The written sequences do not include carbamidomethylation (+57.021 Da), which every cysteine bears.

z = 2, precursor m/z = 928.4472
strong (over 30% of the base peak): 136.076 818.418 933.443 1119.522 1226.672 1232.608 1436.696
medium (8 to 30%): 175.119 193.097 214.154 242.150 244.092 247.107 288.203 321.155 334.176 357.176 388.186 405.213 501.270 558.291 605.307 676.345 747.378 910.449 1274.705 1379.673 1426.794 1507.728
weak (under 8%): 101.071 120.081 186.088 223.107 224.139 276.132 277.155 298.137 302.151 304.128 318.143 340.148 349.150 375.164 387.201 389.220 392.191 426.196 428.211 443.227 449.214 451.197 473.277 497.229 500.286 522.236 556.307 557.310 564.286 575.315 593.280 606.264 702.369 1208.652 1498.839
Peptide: GAGYAGFLWDAAAGMELR
Certainty: 99%
PTMs: none
Theoretical neutral mass: 1854.8723 Da
Intensity explained: 49%
Bond coverage: 13 of 17
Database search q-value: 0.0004
Precursor neutral mass: 1854.880 Da
Annotated peaks: 101.07 -> a2; 120.08 -> imm F; 136.08 -> imm Y; 175.12 -> y1; 186.09 -> b3; 276.13 -> internal AGF; 288.20 -> y2; 321.16 -> a4; 349.15 -> b4; 389.22 -> internal AGFL; 605.31 -> y5; 606.26 -> b7-18; 676.35 -> y6; 747.38 -> y7; 818.42 -> y8; 933.44 -> y9; 1119.52 -> y10; 1232.61 -> y11; 1379.67 -> y12; 1436.70 -> y13; 1507.73 -> y14

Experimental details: The sample: material: cells. The peptides result from digestion with trypsin. MS/MS acquired on Orbitrap Fusion Lumos.